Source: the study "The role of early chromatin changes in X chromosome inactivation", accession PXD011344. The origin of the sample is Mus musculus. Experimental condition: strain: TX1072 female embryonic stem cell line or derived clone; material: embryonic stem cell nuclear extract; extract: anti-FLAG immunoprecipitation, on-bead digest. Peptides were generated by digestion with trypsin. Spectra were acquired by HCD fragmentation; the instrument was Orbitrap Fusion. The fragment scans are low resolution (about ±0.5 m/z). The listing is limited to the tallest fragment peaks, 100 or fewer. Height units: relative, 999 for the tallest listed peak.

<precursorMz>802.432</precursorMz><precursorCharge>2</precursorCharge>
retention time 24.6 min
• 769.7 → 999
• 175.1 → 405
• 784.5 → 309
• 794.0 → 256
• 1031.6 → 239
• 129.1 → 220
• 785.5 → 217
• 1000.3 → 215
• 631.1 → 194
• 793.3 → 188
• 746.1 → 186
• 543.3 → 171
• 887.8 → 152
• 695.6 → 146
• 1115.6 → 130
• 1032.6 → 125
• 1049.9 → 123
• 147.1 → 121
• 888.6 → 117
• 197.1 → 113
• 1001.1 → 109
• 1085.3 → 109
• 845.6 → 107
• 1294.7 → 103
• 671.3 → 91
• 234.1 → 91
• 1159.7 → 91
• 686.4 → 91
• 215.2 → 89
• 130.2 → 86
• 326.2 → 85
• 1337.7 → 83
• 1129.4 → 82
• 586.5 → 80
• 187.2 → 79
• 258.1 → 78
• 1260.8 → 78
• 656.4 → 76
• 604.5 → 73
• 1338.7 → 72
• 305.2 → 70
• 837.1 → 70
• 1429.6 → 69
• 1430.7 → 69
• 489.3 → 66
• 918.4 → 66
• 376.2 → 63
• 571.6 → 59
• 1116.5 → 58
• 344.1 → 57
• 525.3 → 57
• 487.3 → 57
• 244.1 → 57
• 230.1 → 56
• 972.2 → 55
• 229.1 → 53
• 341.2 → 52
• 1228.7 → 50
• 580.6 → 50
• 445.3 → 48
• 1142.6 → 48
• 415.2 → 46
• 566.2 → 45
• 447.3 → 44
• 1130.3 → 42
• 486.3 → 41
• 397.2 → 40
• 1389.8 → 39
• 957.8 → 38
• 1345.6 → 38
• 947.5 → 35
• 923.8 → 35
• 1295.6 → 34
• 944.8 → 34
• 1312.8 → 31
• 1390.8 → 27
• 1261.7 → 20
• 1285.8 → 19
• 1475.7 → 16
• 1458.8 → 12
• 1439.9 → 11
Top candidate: LTETQGELKDLTQK
Match confidence: near certain, 99%
Mods: none
Elemental formula: C68H118N18O26
Calculated monoisotopic mass: 1602.8465 Da
Explained intensity: 36%
Bond coverage: 10 of 13
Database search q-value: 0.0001
Observed mass: 1602.849 Da
Residues the ladder does not order: G6-E7, L8-K9, T12-Q13
Annotation: 147.1 [y1]; 376.2 [y3]; 489.3 [y4]; 604.5 [y5]; 845.6 [y7]; 1031.6 [y9]; 1159.7 [y10]; 580.6 [y10 2+]; 1260.8 [y11]; 631.1 [y11 2+]; 1389.8 [y12]; 695.6 [y12 2+]; 746.1 [y13 2+]; 215.2 [b2]; 344.1 [b3]; 445.3 [b4]; 1115.6 [b10]; 1228.7 [b11]; 129.1 [y1-H2O]; 258.1 [y2-NH3]; 1142.6 [y10-NH3]; 686.4 [y12-H2O 2+]; 197.1 [b2-H2O]; 326.2 [b3-H2O]; 1312.8 [b12-NH3]; 1439.9 [b13-H2O]; 187.2 [a2]; 793.3 [prec-H2O 2+]; 1032.6 [y9 M+1]; 1116.5 [b10 M+1]; 1261.7 [y11 M+1]; 1390.8 [y12 M+1]